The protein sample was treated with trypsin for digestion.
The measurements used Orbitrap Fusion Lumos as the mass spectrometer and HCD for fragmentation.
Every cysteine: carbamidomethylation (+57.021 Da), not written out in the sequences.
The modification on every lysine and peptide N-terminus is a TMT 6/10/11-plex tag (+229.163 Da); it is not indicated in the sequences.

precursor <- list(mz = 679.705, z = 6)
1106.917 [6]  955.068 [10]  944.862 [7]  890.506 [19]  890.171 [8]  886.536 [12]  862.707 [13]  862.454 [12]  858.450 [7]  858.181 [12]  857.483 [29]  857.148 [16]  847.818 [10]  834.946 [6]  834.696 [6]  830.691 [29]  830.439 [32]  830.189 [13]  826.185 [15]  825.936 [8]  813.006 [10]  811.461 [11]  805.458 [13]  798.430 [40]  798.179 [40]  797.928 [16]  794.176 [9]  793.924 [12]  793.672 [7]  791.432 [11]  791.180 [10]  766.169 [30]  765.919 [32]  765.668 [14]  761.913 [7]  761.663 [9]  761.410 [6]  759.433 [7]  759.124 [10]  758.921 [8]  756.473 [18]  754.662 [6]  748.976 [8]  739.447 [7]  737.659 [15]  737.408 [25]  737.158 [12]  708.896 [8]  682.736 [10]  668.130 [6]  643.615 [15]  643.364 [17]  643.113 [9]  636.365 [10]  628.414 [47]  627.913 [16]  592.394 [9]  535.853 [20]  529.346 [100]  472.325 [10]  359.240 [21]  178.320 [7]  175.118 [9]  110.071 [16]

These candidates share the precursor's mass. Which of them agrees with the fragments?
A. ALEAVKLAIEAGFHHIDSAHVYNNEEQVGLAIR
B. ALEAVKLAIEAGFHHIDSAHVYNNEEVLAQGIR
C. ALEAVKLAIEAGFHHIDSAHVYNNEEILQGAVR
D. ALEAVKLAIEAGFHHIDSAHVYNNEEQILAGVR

Chosen: A (ALEAVKLAIEAGFHHIDSAHVYNNEEQVGLAIR). Matched b and y ion counts: 17 for A, 13 for B, 13 for C and 14 for D.

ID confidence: 99%
Peak labels: y1 = 175.118 | y3 = 359.240 | y4 = 472.325 | y5 = 529.346 | y6 = 628.414 | y7 = 756.473 | b6 2+ = 535.853 | b7 2+ = 592.394 | b8 2+ = 627.913 | b10 2+ = 748.976 | b12 2+ = 813.006 | b13 2+ = 886.536 | b14 2+ = 955.068 | b15 3+ = 682.736 | b19 3+ = 811.461 | b20 3+ = 857.148 | b21 3+ = 890.171 | y7-NH3 = 739.447 | imm H = 110.071 | b20 3+ isotope = 857.483 | b21 3+ isotope = 890.506